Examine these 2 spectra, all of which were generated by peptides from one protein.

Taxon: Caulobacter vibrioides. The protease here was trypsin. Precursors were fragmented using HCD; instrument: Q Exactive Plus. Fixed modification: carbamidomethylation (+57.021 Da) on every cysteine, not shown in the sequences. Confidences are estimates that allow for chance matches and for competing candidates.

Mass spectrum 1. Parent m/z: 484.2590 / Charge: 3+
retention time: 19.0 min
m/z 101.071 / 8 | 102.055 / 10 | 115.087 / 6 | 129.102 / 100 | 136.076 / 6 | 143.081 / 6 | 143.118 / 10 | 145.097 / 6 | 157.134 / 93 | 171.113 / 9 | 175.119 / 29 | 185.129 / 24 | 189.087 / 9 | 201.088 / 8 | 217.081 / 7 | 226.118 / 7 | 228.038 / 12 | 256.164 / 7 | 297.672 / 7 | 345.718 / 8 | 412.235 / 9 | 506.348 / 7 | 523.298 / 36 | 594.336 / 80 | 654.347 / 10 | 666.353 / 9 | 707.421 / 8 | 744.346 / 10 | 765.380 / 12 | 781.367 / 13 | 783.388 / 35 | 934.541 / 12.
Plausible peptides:
* TDDGKNLLAGYKR - very high, 99%
What each peak is:
136.08 immonium Y
175.12 y1
189.09 a2
217.08 b2
297.67 y5++
412.24 y11+++
523.30 y4
594.34 y5
666.35 y12-H2O++
707.42 y6
744.35 b7
934.54 y8

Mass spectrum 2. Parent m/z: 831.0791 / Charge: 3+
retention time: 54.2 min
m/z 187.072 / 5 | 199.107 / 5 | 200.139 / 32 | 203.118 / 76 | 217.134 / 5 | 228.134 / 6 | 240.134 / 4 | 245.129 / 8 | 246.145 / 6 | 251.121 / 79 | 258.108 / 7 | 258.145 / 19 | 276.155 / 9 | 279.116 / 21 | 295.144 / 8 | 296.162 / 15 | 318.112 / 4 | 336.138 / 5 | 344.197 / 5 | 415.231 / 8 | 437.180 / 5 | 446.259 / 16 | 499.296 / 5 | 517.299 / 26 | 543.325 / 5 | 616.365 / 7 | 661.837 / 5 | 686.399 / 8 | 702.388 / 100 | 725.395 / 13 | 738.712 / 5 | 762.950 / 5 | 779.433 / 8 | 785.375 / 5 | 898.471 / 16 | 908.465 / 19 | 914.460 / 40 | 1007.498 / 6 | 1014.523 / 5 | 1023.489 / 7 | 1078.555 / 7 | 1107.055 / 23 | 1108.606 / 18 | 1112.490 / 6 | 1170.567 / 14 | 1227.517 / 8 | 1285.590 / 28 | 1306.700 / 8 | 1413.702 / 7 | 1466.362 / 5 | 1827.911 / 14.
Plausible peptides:
* FMGEAKPFVAKDFDEYVAGLEK - very high, 99%
What each peak is:
187.07 int. GE
200.14 int. AK
217.13 int. PF-CO
228.13 int. VAG
245.13 int. PF
251.12 a2
258.11 int. GEA
258.15 y2-H2O
276.16 y2
279.12 b2
318.11 int. MGE
336.14 b3
344.20 int. PFV
415.23 int. PFVA
446.26 y4
517.30 y5
543.33 int. PFVAK
616.37 y6
779.43 y7
908.47 y8
914.46 y16++
1007.50 b9
1023.49 y9
1107.06 y20++
1170.57 y10
1285.59 y11
1413.70 y12
1827.91 y16

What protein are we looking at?
Glycine--tRNA ligase beta subunit (glyS, A0A0H3C804).

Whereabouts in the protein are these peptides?
FMGEAKPFVAKDFDEYVAGLEK (178-199), TDDGKNLLAGYKR (574-586).

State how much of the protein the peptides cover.
Covered: 35 of 692 residues = 5%.